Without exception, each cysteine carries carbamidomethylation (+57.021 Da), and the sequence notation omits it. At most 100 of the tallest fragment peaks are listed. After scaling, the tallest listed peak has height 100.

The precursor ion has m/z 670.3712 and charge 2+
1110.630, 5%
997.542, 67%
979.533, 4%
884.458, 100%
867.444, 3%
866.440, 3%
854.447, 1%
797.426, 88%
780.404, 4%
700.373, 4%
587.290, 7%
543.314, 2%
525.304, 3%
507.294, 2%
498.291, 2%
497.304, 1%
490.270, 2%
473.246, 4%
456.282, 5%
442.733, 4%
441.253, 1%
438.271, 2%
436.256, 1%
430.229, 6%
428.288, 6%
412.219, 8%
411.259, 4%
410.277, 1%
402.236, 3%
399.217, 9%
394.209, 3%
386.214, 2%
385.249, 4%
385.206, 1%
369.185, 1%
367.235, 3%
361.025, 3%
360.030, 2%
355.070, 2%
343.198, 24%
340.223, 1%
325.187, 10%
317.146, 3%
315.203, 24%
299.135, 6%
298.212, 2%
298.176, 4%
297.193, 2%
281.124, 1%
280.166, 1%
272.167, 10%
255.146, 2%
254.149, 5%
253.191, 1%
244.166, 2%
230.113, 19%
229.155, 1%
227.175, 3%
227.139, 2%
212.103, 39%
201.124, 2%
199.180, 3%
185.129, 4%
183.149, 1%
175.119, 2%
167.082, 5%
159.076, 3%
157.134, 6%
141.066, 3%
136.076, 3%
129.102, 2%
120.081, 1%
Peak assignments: 175.119 = y1 +R, 386.214 = y3 +NP, 473.246 = y4 +S, 587.290 = y5 +N, 700.373 = y6 +L, 797.426 = y7 +P, 399.217 = y7 2+, 884.458 = y8 +S, 442.733 = y8 2+, 997.542 = y9 +L, 1110.630 = y10 +I, 159.076 = b2 +AS, 230.113 = b3 +A, 343.198 = b4 +I, 456.282 = b5 +L, 543.314 = b6 +S, 255.146 = y2-NH3, 369.185 = y3-NH3, 780.404 = y7-NH3, 866.440 = y8-H2O, 979.533 = y9-H2O, 490.270 = y9-H2O 2+, 141.066 = b2-H2O, 212.103 = b3-H2O, 325.187 = b4-H2O, 438.271 = b5-H2O, 525.304 = b6-H2O, 315.203 = a4, 428.288 = a5, 157.134 = internal AI-CO, 185.129 = internal AI, 199.180 = internal IL-CO, 201.124 = internal LS, 227.175 = internal IL, 280.166 = internal LSP-H2O, 281.124 = internal SNP-H2O, 298.176 = internal LSP, 298.212 = internal AIL, 299.135 = internal SNP, 411.259 = internal ILSP, 412.219 = internal SPLN, 867.444 = y8-H2O 13C
Best match: ASAILSPLNSNPR
Certainty: 99%
Other contenders: -
Chemical formula: C57H98N18O19
Theoretical neutral mass: 1338.7256 Da
Error: +1.7 ppm
Intensity explained: 87%
From protein: H2.0-like homeobox protein (HLX, Q14774)
Protein positions: 233-245
Organism: Homo sapiens
Stretches of unproven order: A1-S2, N11-P12

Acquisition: Sampled organism(s): Homo sapiens. Fragmentation was done with HCD.